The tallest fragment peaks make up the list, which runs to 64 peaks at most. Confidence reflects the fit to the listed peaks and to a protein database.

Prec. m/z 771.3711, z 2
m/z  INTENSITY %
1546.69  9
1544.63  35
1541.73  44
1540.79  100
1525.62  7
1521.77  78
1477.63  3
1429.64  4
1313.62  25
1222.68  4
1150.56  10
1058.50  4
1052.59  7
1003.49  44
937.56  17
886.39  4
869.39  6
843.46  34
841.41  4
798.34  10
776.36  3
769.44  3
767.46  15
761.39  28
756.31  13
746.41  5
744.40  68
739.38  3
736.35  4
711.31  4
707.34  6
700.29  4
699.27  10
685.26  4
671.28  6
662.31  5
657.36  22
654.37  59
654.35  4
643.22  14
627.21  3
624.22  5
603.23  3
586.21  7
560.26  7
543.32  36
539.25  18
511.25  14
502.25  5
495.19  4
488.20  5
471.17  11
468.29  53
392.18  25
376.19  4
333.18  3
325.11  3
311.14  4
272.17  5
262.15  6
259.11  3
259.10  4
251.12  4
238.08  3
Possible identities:
- IDYFC[Carbamidomethyl]VSNPLASR - 99%
Modifications: carbamidomethylation on C5; Chemical formula: C68H104N18O21S; Theoretical neutral mass: 1540.7344 Da; Precursor mass error: -4.4 ppm; Cleavages seen: 9 of 12; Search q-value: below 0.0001; Protein match: Exodeoxyribonuclease III Xth (Amuc_0958, B2UQQ5); Protein positions: 217-229; Organism: Akkermansia muciniphila
Interpreted peaks:
| m/z | ion |
|---|---|
| 262.15 | y2 |
| 333.18 | y3 |
| 392.18 | b3 |
| 502.25 | y9(2+) |
| 511.25 | a4 |
| 539.25 | b4 |
| 543.32 | y5 |
| 657.36 | y6 |
| 744.40 | y7 |
| 798.34 | b6 |
| 843.46 | y8 |
| 1003.49 | y9 |
| 1150.56 | y10 |
| 1313.62 | y11 |
| 1541.73 | precursor |
Further peaks fit a co-eluting peptide: QSGNTDGLIWPVPR/2 at m/z 770.40, with y2 272.17, y4 468.29, b5 488.20, b6 603.23, y5 654.37, y6 767.46, y8 937.56, y9 1052.59

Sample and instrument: The sample derives from Akkermansia muciniphila ATCC BAA-835. Sample conditions: strain: ATCC BAA-835; treatment: monoculture; medium: BHI base medium; material: cell pellet; time: 24 h. Digestion: trypsin. Instrument: timsTOF Pro.